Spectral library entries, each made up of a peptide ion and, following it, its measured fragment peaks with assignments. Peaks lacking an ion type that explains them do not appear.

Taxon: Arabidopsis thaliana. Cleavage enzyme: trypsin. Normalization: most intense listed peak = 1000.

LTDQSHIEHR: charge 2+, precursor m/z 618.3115
{158.093, 31} "y_1-NH3"
{175.119, 1000} "y_1"
{187.144, 268} "a_2"
{198.088, 195} "QS-H2O internal"
{215.140, 108} "b_2"
{216.099, 68} "QS internal"
{217.081, 34} "TD internal"
{225.100, 48} "SH internal"
{312.180, 537} "y_2"
{327.132, 87} "TDQ-H2O internal"
{345.142, 75} "TDQ internal"
{346.187, 78} "y_5 2+"
{441.218, 581} "y_3"
{511.243, 344} "y_8 2+"
{552.762, 132} "y_9-H2O 2+"
{554.307, 421} "y_4"
{561.769, 660} "y_9 2+"
{654.324, 89} "a_6"
{682.316, 106} "b_6"
{691.364, 583} "y_5"
{778.391, 695} "y_6"
{795.403, 78} "b_7"
{889.435, 86} "y_7-NH3"
{906.454, 354} "y_7"
{924.441, 99} "b_8"
{1021.481, 712} "y_8"
{1122.535, 231} "y_9"
Chance of being right: 99%

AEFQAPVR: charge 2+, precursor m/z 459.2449
{173.093, 409} "a_2"
{175.119, 196} "y_1"
{197.129, 106} "PV internal"
{201.087, 331} "b_2"
{276.135, 158} "FQ internal"
{347.170, 82} "FQA internal"
{354.214, 140} "y_3-NH3"
{359.204, 59} "y_6 2+"
{371.242, 419} "y_3"
{442.278, 1000} "y_4"
{553.310, 157} "y_5-NH3"
{570.337, 638} "y_5"
{717.406, 926} "y_6"
Chance of being right: 99%

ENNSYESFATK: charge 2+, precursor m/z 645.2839
{147.113, 223} "y_1"
{226.082, 337} "b_2-H2O"
{244.093, 191} "b_2"
{248.160, 322} "y_2"
{340.124, 130} "b_3-H2O"
{427.159, 238} "b_4-H2O"
{466.265, 269} "y_4"
{553.299, 697} "y_5"
{664.327, 277} "y_6-H2O"
{682.339, 806} "y_6"
{845.405, 1000} "y_7"
{932.432, 536} "y_8"
{1046.475, 332} "y_9"
Chance of being right: 99%

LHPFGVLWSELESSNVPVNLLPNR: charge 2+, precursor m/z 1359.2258
{159.091, 40} "imm(W)"
{175.118, 103} "y_1"
{185.165, 27} "VL-CO internal"
{212.102, 29} "PN internal"
{213.159, 22} "VL internal"
{223.156, 26} "a_2"
{245.128, 29} "PF internal"
{251.150, 296} "b_2"
{302.148, 88} "PFG internal"
{325.185, 30} "LPN internal"
{369.184, 37} "y_3-NH3"
{386.212, 489} "y_3"
{401.216, 186} "PFGV internal"
{495.269, 57} "b_4"
{499.296, 142} "y_4"
{514.301, 172} "PFGVL internal"
{612.387, 36} "y_5"
{651.361, 245} "b_6"
{700.380, 103} "PFGVLW internal"
{726.419, 119} "y_6"
{764.442, 230} "b_7"
{922.543, 1000} "y_8"
{950.523, 240} "b_8"
{1021.611, 49} "y_9"
{1037.536, 142} "b_9"
{1135.643, 35} "y_10"
{1166.587, 42} "b_10"
{1222.688, 143} "y_11"
{1234.149, 870} "y_22 2+"
{1279.672, 91} "b_11"
{1309.722, 353} "y_12"
{1350.699, 132} "precursor-NH3 2+"
{1380.728, 35} "a_12"
{1408.723, 167} "b_12"
{1438.758, 303} "y_13"
{1551.831, 265} "y_14"
{1767.913, 729} "y_16"
{1954.002, 723} "y_17"
{2067.064, 581} "y_18"
{2467.272, 448} "y_22"
Chance of being right: 99%

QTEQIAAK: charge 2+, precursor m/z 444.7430
{147.112, 611} "y_1"
{200.139, 45} "y_2-H2O"
{212.102, 69} "b_2-H2O"
{213.086, 244} "b_2-NH3"
{218.149, 403} "y_2"
{240.097, 96} "EQ-H2O internal"
{242.148, 50} "QI internal"
{258.109, 106} "EQ internal"
{289.186, 696} "y_3"
{341.144, 124} "b_3-H2O"
{342.127, 73} "b_3-NH3"
{359.154, 193} "b_3"
{402.271, 422} "y_4"
{435.737, 1000} "precursor-H2O 2+"
{469.201, 479} "b_4-H2O"
{470.192, 147} "b_4-NH3"
{513.301, 344} "y_5-NH3"
{530.330, 264} "y_5"
{582.287, 346} "b_5-H2O"
{641.361, 91} "y_6-H2O"
{653.329, 440} "b_6-H2O"
{659.370, 343} "y_6"
{760.420, 88} "y_7"
Chance of being right: 99%

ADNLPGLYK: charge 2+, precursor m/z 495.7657
{147.112, 56} "y_1"
{159.076, 56} "a_2"
{268.165, 60} "LPG internal"
{301.113, 242} "b_3"
{310.175, 256} "y_2"
{423.259, 48} "y_3"
{480.281, 68} "y_4"
{577.332, 1000} "y_5"
{804.452, 83} "y_7"
Chance of being right: 99%